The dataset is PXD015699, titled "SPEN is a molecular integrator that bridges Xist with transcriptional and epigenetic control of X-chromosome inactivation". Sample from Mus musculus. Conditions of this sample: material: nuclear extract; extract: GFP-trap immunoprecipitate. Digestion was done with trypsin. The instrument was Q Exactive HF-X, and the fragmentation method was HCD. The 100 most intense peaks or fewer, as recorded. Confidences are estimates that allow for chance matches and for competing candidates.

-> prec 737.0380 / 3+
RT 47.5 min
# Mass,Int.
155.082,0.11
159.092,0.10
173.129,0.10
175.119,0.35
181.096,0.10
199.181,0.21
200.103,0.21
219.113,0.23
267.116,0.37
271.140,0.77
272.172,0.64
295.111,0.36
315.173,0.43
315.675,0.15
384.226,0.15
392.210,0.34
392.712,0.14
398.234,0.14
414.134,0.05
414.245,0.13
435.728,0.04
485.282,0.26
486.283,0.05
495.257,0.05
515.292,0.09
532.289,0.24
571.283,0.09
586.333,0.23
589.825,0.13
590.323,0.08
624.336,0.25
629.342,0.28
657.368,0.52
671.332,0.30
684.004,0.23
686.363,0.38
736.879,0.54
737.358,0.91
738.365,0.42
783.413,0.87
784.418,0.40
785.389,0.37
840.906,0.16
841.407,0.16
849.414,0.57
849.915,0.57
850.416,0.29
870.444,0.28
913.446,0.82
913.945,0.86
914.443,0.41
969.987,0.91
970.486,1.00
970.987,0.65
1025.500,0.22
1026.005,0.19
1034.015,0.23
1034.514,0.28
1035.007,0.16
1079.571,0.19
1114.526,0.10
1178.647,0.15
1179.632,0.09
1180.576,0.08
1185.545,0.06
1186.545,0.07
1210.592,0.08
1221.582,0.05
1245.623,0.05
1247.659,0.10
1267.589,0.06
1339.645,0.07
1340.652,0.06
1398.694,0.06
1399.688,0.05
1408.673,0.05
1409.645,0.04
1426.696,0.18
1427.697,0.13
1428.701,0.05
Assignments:
- 175.12: y1+
- 272.17: y2+
- 532.29: y4+
- 629.34: y5+
- 315.17: y5++
- 686.36: y6+
- 783.41: y7+
- 392.21: y7++
- 870.44: y8+
- 435.73: y8++
- 1114.53: y10+
- 1185.55: y11+
- 671.33: y12++
- 785.39: y14++
- 849.41: y15++
- 913.45: y16++
- 969.99: y17++
- 1034.02: y18++
- 271.14: b3+
- 384.23: b4+
- 1339.65: b12+
- 1426.70: b13+
- 840.91: y15-NH3++
- 1025.50: y18-NH3++
- 495.26: b5-NH3+
- 1408.67: b13-H2O+
- 1398.69: a13+
- 155.08: internal-PG
- 200.10: internal-AQ
- 315.68: y5++ M+1
- 392.71: y7++ M+1
- 784.42: y7+ M+1
- 841.41: y15-NH3++ M+1
- 849.92: y15++ M+1
- 850.42: y15++ M+2
- 913.95: y16++ M+1
- 914.44: y16++ M+2
- 970.49: y17++ M+1
- 970.99: y17++ M+2
- 1026.01: y18-NH3++ M+1
- 1034.51: y18++ M+1
- 1035.01: y18++ M+2
- 1186.55: y11+ M+1
- 1340.65: b12+ M+1
- 1399.69: a13+ M+1
- 1427.70: b13+ M+1
- 1428.70: b13+ M+2
Plausible peptides:
1. AAQLQQLDRADESPGPPYPR, 99%
Chemical formula: C95H149N29O32
Calculated monoisotopic mass: 2208.0923 Da
Mass error: -0.1 ppm
Share of listed intensity explained: 70%
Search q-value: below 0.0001
Neutral mass: 2208.092 Da
Another precursor seems to contribute: LIPPKPSSQGFTNSVAATPAAR (3+), giving y4+ 414.25, y5+ 515.29, y6+ 586.33, y7+ 657.37